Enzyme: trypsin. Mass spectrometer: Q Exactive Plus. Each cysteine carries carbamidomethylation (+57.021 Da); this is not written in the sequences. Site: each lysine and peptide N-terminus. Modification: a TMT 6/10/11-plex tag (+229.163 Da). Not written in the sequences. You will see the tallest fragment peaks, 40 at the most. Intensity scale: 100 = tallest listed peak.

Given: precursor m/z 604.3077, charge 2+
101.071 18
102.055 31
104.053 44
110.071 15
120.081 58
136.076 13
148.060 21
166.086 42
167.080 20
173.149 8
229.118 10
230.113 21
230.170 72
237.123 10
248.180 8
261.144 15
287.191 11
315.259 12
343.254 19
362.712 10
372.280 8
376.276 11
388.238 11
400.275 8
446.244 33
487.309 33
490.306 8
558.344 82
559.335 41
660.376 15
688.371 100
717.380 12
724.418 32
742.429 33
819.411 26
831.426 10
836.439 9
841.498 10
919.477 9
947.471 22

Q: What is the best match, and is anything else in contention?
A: TDLEMQIE 99%

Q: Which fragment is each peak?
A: 101.071 imm(Q) | 102.055 imm(E) | 104.053 imm(M) | 148.060 y1 | 230.170 whole tag | 261.144 y2 | 446.244 b2 | 660.376 a4 | 688.371 b4 | 819.411 b5 | 919.477 a6 | 947.471 b6